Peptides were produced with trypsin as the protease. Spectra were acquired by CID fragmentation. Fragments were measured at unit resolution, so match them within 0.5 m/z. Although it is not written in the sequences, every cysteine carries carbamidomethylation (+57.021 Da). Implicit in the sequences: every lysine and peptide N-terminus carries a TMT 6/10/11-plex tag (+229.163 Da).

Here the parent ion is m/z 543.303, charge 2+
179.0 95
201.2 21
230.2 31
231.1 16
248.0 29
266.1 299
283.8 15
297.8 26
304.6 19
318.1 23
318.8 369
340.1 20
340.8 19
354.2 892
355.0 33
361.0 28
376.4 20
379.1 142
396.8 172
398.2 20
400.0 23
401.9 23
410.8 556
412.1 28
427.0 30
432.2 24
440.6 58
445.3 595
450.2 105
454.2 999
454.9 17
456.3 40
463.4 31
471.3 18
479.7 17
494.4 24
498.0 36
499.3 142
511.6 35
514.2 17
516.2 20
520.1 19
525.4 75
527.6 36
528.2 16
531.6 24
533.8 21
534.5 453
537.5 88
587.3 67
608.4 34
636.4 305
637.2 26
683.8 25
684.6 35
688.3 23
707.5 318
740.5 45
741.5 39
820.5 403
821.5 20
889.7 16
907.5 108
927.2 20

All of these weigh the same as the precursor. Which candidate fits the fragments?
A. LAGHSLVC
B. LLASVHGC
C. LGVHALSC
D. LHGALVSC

(C)
Matched ions (b and y): 6 for A, 5 for B, 15 for C and 10 for D.

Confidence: 99%
Explained peaks:
* 179.0 = y1
* 248.0 = y2-18
* 266.1 = y2
* 318.8 = b4(2+)
* 354.2 = b5(2+)
* 379.1 = y3
* 410.8 = b6(2+)
* 432.2 = y4-18
* 450.2 = y4
* 454.2 = b7(2+)
* 471.3 = a3
* 499.3 = b3
* 534.5 = prec-18(2+)
* 587.3 = y5
* 636.4 = b4
* 707.5 = b5
* 820.5 = b6
* 821.5 = b6 iso1
* 907.5 = b7